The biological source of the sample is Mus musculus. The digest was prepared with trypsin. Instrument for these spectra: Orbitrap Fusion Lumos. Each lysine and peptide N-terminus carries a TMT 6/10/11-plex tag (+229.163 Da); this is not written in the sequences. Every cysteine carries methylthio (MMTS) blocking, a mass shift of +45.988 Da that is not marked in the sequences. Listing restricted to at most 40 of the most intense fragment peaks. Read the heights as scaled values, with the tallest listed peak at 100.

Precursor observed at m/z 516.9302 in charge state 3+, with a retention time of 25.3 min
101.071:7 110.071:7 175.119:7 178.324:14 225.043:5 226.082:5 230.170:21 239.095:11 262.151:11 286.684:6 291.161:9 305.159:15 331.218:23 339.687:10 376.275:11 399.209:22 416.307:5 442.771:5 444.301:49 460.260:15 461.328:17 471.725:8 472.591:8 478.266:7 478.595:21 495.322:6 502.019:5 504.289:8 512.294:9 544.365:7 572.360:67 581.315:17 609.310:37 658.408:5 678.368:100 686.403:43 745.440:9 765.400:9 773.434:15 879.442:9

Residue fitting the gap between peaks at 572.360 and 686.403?
The peaks are 114.043 apart, matching asparagine (N) with residue mass 114.043.

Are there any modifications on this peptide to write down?
Yes, the peptide bears phosphorylation on S7.

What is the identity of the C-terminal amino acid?
It is arginine (R).

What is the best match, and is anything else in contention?
TLQNSPS[+79.9663]LHSR
Match confidence: secure, 99%
Lower-ranked matches: n/a

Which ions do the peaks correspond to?
immonium Q 101.071, immonium H 110.071, y(1) 175.119, intact tag 230.170, y(2) 262.151, y(5)-H3PO4++ 291.161, b(1) 331.218, y(6)-H3PO4++ 339.687, y(3) 399.209, a(2) 416.307, b(2) 444.301, y(4) 512.294, a(3) 544.365, b(3) 572.360, y(5)-H3PO4 581.315, a(4) 658.408, y(6)-H3PO4 678.368, b(4) 686.403, a(5) 745.440, y(7)-H3PO4 765.400, b(5) 773.434, y(8)-H3PO4 879.442

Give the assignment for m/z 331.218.
The m/z 331.218 peak is b(1), meaning the first residue (T), charge 1+.

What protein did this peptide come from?
Peroxisomal membrane protein PEX16 (Pex16, Q91XC9), residues 177 to 187.

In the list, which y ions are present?
y1, y2, y3 and y4.